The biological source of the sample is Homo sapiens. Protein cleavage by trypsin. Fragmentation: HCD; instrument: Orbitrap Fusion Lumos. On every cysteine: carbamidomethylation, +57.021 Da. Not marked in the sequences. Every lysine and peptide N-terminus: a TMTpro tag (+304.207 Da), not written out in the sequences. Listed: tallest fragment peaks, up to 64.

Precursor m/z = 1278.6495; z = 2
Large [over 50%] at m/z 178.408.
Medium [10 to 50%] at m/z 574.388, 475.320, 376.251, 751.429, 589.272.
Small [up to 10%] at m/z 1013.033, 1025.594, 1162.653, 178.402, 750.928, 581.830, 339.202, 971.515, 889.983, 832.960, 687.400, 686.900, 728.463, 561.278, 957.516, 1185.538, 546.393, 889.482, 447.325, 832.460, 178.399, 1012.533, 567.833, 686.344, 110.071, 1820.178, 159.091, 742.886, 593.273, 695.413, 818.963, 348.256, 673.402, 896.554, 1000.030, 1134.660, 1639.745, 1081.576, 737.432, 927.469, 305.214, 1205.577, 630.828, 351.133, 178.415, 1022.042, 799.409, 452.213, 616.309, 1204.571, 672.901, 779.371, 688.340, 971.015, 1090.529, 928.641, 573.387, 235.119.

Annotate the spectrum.
imm(H) (110.07) | imm(W) (159.09) | internal HP (235.12) | cleaved tag (305.21) | internal PLQ (339.20) | a1 (348.26) | b1 (376.25) | a2 (447.33) | internal PGPAE (452.21) | b2 (475.32) | a3 (546.39) | b3 (574.39) | b9^2 (581.83) | internal PGPAEH (589.27) | internal PLQYN (616.31) | b11^2 (686.90) | b11^2+i (687.40) | b5 (728.46) | b12^2 (750.93) | b12^2+i (751.43) | internal PLQYNY (779.37) | b13^2 (832.46) | b13^2+i (832.96) | b14^2 (889.48) | b14^2+i (889.98) | b7 (896.55) | b15^2 (971.02) | b16-H2O^2 (1012.53) | b16-NH3^2 (1013.03) | b8 (1025.59) | a9 (1134.66) | b9 (1162.65)

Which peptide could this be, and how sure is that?
AVVPGPAEHPLQYNYTFWY - 99%

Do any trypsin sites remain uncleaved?
There are none.

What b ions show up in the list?
b1, b2, b3, b5, b7, b8, b9, b11, b12, b13, b14 and b15.

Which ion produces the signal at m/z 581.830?
The peak at m/z 581.830 is b9^2: the first 9 residues (AVVPGPAEH), charge 2+.